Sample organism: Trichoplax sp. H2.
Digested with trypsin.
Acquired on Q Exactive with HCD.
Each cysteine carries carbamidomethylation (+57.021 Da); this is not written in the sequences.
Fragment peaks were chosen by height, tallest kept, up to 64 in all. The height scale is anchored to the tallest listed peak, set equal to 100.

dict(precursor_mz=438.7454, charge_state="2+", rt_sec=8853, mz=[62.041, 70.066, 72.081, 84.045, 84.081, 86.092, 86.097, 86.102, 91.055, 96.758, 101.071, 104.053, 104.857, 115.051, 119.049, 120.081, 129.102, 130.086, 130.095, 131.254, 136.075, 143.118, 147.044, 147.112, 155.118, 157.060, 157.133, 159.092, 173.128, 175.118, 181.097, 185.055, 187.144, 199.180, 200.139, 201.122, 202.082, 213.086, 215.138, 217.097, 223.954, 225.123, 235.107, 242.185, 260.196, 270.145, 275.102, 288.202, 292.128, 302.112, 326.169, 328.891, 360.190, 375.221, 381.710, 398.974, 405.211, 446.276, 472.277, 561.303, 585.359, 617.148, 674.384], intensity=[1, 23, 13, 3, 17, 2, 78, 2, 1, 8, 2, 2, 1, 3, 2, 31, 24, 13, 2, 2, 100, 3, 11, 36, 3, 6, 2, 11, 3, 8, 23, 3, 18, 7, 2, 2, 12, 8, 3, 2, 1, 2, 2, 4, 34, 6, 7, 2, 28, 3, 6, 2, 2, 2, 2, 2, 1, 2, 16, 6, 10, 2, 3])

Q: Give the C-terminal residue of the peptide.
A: K = lysine.

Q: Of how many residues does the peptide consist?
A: Its length is 7 residues.

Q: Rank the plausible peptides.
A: YQLPDLK
Chance of being right: 0.98
Alternatives: none close

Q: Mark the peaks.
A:
147.112  y1
260.196  y2
375.221  y3
472.277  y4
585.359  y5
292.128  b2
405.211  b3
129.102  y1-18
130.086  y1-17
242.185  y2-18
275.102  b2-17
213.086  internal PD
326.169  internal LPD
70.066  immonium P
84.045  immonium Q-17
84.081  immonium K-17
86.097  immonium L/I
101.071  immonium Q
136.075  immonium Y

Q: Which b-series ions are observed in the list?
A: b2 and b3.

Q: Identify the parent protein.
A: V-type proton ATPase subunit C (TRIADDRAFT_19844, B3RKI5, Trichoplax adhaerens), residues 41 to 47.